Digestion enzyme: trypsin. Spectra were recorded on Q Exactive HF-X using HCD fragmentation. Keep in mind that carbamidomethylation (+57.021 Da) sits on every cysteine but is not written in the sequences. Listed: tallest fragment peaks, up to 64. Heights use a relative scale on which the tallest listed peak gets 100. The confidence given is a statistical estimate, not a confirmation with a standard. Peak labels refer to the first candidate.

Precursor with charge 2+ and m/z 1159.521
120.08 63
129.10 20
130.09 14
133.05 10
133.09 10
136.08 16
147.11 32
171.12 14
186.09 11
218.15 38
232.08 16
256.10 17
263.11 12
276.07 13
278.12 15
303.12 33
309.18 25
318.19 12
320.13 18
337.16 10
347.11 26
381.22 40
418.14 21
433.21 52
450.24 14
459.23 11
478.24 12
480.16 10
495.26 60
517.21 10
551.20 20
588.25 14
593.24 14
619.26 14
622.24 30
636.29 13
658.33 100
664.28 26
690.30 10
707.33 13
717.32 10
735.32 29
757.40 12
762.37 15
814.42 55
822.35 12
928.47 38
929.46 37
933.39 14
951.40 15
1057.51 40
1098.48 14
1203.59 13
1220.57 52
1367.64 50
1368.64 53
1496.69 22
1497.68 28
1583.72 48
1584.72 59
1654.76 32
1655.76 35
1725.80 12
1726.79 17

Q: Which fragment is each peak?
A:
147.11	y1
218.15	y2
381.22	y3
495.26	y4
658.33	y5
757.40	y6
814.42	y7
928.47	y8
1057.51	y9
1220.57	y10
1367.64	y11
1496.69	y12
1583.72	y13
1654.76	y14
1725.80	y15
171.12	b2
318.19	b3
433.21	b4
593.24	b5
664.28	b6
735.32	b7
822.35	b8
951.40	b9
129.10	y1-H2O
130.09	y1-NH3
478.24	y4-NH3
717.32	b7-H2O
933.39	b9-H2O
636.29	a6
707.33	a7
232.08	internal CA
263.11	internal FD
276.07	internal DC
278.12	internal YN
303.12	internal CAA
320.13	internal GFD
347.11	internal DCA
418.14	internal DCAA
480.16	internal GFDC
120.08	imm. F
133.05	imm. C(cam)
136.08	imm. Y
1368.64	y11 M+1
1497.68	y12 M+1
1584.72	y13 M+1
1655.76	y14 M+1
1726.79	y15 M+1

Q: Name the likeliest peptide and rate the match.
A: LGFDCAASEFYENGVYNYAK (99%)

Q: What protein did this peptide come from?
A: Enolase (eno, A0AAW9JYH5, Carnobacterium maltaromaticum), residues 239 to 258.

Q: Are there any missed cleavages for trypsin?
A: There are none.